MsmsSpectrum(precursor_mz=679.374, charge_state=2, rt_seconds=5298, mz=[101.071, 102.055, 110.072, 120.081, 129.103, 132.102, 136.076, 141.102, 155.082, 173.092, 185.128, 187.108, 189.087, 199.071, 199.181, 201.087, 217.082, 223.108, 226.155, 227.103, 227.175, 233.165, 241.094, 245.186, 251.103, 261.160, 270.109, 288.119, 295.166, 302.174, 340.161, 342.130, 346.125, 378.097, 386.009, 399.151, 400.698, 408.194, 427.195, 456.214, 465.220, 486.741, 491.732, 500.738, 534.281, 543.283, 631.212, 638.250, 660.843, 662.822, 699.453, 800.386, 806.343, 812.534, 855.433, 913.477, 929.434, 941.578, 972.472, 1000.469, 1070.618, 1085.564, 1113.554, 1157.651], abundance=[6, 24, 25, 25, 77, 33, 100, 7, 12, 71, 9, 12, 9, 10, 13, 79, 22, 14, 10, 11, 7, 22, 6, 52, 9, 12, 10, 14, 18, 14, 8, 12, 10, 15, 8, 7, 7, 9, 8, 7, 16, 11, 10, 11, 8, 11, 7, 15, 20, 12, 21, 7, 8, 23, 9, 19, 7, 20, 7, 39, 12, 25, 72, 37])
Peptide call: AESEELNRALIL (high)
Mods: none; Explained intensity: 53%; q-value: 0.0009; Source protein: Mediator of RNA polymerase II transcription subunit 23 (MED23, Q9ULK4); Residues: 678-689; Organism: Homo sapiens; Measured neutral mass: 1356.733 Da
Marked peaks:
E immonium	102.06
y1	132.10
a2	173.09
int AL	185.13
int ES-CO	189.09
int ES-H2O	199.07
b2	201.09
int ES	217.08
y2-H2O	227.18
y2	245.19
b3-H2O	270.11
b3	288.12
int ESE	346.13
b4-H2O	399.15
b8-H2O++	456.21
b8++	465.22
b9-H2O++	491.73
b9++	500.74
y6	699.45
y7	812.53
b8	929.43
y8	941.58
a9	972.47
b9	1000.47
y9	1070.62
a10	1085.56
b10	1113.55
y10	1157.65

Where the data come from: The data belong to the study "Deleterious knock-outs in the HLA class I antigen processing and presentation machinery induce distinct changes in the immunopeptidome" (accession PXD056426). The sample was obtained from Homo sapiens. Sample details: strain: HAP1; material: cultured cells; extract: HLA class I immunopeptides (W6/32 immunoprecipitation). Protease: none. Which instrument and fragmentation? Q Exactive HF and HCD.